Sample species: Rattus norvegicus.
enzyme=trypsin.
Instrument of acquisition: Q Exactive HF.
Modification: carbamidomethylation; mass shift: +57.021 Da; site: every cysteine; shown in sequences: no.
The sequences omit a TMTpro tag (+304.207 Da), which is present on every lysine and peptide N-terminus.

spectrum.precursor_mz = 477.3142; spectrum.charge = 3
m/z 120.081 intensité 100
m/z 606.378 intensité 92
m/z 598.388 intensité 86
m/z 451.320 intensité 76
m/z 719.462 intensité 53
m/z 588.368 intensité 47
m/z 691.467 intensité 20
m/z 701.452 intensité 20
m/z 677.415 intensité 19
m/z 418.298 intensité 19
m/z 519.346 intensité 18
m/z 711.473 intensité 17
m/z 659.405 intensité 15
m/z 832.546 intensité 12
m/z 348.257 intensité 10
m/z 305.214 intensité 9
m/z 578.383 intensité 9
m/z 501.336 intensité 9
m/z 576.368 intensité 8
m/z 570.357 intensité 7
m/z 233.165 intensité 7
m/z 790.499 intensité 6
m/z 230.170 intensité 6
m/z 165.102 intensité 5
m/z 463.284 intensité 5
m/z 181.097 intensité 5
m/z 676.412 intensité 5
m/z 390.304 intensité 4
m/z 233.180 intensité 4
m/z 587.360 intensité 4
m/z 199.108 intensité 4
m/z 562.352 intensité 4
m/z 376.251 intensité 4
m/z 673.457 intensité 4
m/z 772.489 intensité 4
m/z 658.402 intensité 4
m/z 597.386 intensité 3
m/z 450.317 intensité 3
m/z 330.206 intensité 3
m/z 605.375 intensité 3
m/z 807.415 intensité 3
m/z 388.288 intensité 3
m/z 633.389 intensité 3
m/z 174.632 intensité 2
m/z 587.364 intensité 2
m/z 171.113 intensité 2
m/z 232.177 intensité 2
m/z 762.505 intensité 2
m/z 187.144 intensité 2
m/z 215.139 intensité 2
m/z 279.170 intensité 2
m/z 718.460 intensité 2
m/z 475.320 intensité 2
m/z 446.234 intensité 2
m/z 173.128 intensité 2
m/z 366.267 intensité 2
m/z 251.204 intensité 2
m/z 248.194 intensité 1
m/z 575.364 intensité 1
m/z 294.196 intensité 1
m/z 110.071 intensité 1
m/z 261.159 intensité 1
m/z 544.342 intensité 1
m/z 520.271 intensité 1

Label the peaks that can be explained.
120.081 (immonium F), 233.165 (internal LF-CO), 261.159 (internal LF), 305.214 (tag ion), 390.304 (a1), 418.298 (b1), 451.320 (y1), 501.336 (b2-H2O), 519.346 (b2), 578.383 (a3), 588.368 (b3-H2O), 598.388 (y2), 606.378 (b3), 691.467 (a4), 701.452 (b4-H2O), 711.473 (y3), 719.462 (b4), 832.546 (b5)

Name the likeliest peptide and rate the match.
- LTSILFK: 99%

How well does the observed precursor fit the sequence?
The m/z calculates to 477.3140, so the error is +0.4 ppm.